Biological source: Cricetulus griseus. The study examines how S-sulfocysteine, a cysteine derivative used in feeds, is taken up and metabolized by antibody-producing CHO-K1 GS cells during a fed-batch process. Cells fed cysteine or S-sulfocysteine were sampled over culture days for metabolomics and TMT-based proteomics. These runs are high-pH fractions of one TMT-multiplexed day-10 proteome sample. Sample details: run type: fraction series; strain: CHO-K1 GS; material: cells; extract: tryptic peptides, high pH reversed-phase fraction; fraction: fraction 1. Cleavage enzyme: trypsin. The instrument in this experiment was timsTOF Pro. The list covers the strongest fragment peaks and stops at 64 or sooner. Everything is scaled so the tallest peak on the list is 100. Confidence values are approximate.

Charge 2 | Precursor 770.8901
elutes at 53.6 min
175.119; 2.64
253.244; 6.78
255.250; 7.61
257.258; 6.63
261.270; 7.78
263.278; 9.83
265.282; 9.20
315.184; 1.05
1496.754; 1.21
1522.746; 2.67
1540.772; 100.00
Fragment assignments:
m/z 175.12: y1
m/z 1540.77: prec
Leading candidate: (tmtpro)-SELSGTTDEAAR
Probability: 60%
Alternative assignments: anything else [40%]